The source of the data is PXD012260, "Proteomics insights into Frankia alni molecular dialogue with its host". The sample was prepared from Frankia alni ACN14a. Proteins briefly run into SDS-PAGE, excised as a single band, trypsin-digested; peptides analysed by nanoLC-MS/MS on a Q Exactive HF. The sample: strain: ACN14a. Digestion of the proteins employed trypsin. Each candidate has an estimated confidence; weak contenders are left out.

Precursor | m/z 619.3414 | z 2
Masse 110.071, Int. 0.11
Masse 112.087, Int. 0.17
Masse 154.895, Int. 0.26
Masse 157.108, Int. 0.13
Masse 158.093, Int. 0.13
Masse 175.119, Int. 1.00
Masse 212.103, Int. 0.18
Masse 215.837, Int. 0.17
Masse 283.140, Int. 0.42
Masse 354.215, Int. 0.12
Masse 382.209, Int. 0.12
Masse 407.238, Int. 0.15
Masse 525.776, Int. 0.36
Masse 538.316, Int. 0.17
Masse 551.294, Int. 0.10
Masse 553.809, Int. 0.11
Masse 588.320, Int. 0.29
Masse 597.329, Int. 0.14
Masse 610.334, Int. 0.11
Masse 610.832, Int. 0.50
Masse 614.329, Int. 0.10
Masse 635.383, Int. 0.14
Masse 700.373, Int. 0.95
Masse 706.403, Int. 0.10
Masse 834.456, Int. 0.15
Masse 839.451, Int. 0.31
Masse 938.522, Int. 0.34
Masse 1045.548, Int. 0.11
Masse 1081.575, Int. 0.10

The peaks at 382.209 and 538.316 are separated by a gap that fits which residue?
With a residue mass of 156.101, arginine (R) matches the gap of 156.107.

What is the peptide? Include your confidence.
GGPAVRPAQAGTR (prob. 99%)

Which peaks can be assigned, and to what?
175.119 is y1, 700.373 is y7, 610.832 is precursor-NH3++, 283.140 is b4, 938.522 is y9-NH3, 839.451 is y8-NH3, 212.103 is b3, 538.316 is b6, 112.087 is R-NH3 immonium, 834.456 is b9, 157.108 is y1-H2O, 158.093 is y1-NH3, 382.209 is b5, 354.215 is a5, 553.809 is y11-NH3++, 1045.548 is b12-H2O, 610.334 is precursor-H2O++, 706.403 is b8

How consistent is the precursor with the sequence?
The theoretical value, m/z 619.3416, yields a relative error of -0.4 ppm.